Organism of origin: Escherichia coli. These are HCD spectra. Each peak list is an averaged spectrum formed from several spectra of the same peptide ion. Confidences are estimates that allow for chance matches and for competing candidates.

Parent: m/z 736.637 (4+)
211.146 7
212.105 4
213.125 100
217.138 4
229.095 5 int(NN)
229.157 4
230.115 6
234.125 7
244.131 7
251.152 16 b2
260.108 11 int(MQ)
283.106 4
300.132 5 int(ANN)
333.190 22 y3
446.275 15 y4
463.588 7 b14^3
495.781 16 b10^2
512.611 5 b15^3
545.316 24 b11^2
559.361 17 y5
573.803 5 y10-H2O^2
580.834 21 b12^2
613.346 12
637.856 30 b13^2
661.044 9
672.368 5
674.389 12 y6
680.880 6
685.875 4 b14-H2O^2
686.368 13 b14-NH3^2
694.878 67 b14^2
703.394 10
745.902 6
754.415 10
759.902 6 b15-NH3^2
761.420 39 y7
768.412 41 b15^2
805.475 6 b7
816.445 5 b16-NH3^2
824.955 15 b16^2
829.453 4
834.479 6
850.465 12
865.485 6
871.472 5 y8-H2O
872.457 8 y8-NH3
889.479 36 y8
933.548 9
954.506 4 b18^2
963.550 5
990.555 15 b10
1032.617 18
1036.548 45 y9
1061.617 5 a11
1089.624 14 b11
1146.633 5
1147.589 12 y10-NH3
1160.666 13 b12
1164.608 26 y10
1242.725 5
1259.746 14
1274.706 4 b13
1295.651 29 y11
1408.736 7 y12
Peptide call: LHALRVDGGAVANNFLMQFQSDILGTR [99%]
Mods: none | Chemical formula: C129H207N39O38S | Calculated monoisotopic mass: 2942.5185 Da | Share of listed intensity explained: 69% | From protein: Glycerol kinase (glpK, P0A6F3) | Residues: 404-430 | Order not fixed by the main ion series: L1-H2, A3-D7, G8-A10, G25-R27